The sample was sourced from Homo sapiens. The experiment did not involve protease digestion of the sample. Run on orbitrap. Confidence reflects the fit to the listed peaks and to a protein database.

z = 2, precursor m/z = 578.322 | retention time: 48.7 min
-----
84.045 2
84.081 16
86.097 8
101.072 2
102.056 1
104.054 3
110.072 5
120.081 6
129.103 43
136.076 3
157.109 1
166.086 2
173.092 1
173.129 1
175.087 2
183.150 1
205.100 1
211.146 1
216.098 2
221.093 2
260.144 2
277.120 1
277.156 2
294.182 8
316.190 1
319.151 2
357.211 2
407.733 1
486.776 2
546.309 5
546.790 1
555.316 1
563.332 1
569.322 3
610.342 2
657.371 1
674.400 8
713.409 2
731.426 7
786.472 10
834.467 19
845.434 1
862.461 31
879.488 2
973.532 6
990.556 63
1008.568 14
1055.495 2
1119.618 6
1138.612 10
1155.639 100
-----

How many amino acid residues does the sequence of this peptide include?
9 amino acid residues.

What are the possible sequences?
RLFEKGMKF (99%)

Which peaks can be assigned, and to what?
- 166.086: y1
- 294.182: y2
- 610.342: y5
- 546.309: b4
- 674.400: b5
- 731.426: b6
- 862.461: b7
- 990.556: b8
- 277.156: y2-NH3
- 657.371: b5-NH3
- 713.409: b6-H2O
- 357.211: b6-H2O++
- 845.434: b7-NH3
- 973.532: b8-NH3
- 486.776: b8-H2O++
- 834.467: a7
- 569.322: p-H2O++
- 1155.639: p
- 84.045: immonium E-H2O
- 84.081: immonium K-NH3
- 86.097: immonium L/I
- 102.056: immonium E
- 104.054: immonium M
- 120.081: immonium F

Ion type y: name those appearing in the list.
y1, y2 and y5.

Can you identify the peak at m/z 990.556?
At m/z 990.556 the ion is b8, which denotes the first 8 residues (RLFEKGMK), charge 1+.